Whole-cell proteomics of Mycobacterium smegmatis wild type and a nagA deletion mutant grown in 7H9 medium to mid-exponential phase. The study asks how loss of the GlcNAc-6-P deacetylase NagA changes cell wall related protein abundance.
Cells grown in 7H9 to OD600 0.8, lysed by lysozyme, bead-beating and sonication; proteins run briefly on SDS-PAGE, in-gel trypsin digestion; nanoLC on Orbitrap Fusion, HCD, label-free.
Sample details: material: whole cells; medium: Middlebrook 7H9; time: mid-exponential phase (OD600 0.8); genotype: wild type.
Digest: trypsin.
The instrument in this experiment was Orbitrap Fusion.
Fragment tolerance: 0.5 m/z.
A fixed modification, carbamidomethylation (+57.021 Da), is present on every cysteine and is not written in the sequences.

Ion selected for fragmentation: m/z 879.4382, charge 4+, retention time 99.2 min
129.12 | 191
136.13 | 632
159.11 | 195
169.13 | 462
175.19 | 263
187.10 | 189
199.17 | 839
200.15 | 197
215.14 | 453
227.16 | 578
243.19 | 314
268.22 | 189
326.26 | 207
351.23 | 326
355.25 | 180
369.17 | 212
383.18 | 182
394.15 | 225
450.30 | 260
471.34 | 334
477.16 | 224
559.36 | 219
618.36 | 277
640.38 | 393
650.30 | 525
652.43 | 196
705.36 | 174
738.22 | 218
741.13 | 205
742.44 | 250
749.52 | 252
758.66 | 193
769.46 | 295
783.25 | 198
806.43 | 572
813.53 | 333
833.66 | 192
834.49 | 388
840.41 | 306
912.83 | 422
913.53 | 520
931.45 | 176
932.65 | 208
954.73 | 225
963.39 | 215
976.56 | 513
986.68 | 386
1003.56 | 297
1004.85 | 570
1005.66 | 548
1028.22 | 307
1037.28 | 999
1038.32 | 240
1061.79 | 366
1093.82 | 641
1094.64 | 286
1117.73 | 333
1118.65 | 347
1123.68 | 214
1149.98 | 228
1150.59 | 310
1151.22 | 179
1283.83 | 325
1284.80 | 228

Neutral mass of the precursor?
The neutral mass is 3513.724 Da, from (m/z − 1.00728) × 4.

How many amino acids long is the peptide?
32 residues in total.

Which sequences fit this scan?
LIASENYASPAVLLTM(ox)GTWFSDKYAEGTIGHR
Confidence: 0.99

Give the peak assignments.
- 175.19: y1
- 369.17: y3
- 640.38: y6
- 769.46: y7
- 840.41: y8
- 1003.56: y9
- 741.13: y13++
- 912.83: y16++
- 986.68: y17++
- 1037.28: y18++
- 1093.82: y19++
- 1149.98: y20++
- 1283.83: y23++
- 963.39: y26+++
- 227.16: b2
- 1117.73: b11
- 559.36: b11++
- 351.23: y3-H2O
- 931.45: b9-H2O
- 199.17: a2
- 136.13: imm. Y
- 159.11: imm. W

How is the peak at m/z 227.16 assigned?
The ion at m/z 227.16 is b2, corresponding to the first 2 residues (LI), charge 1+.

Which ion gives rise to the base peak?
That's y18++ at m/z 1037.28, in other words the last 18 residues (TMGTWFSDKYAEGTIGHR), charge 2+.

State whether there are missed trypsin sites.
Total missed: 1 (after K23).